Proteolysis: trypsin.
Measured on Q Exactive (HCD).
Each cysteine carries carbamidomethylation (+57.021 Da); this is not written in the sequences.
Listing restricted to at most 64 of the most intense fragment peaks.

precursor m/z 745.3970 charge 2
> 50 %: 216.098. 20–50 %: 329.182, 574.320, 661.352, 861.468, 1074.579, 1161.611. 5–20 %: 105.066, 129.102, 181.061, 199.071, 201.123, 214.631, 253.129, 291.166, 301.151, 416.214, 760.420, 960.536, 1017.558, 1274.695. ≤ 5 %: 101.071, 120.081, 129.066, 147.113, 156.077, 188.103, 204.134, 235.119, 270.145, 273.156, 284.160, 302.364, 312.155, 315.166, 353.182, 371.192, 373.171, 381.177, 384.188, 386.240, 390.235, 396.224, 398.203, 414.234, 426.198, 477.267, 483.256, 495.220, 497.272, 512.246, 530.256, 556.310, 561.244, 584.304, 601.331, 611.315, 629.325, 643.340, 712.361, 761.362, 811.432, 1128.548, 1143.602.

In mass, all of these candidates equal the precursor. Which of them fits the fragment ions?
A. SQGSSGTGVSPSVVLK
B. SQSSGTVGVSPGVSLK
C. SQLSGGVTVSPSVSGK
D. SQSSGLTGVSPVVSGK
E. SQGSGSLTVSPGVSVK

C
b and y ions that find a matching peak: 3 for A, 3 for B, 19 for C, 6 for D and 3 for E.

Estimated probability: 99%
Peak labels: 101.071 is imm. Q, 129.102 is y1-H2O, 147.113 is y1, 188.103 is a2, 199.071 is b2-NH3, 201.123 is internal LS, 204.134 is y2, 216.098 is b2, 273.156 is y3-H2O, 284.160 is internal VSP, 291.166 is y3, 301.151 is internal SGGV, 312.155 is b3-NH3, 315.166 is internal LSGG, 329.182 is b3, 371.192 is internal VSPS, 390.235 is y4, 398.203 is b4-H2O, 416.214 is b4, 477.267 is y5, 512.246 is b6-H2O, 530.256 is b6, 556.310 is y6-H2O, 574.320 is y6, 601.331 is a7, 611.315 is b7-H2O, 629.325 is b7, 643.340 is y7-H2O, 661.352 is y7, 712.361 is b8-H2O, 760.420 is y8, 811.432 is b9-H2O, 861.468 is y9, 960.536 is y10, 1017.558 is y11, 1074.579 is y12, 1143.602 is y13-H2O, 1161.611 is y13, 1274.695 is y14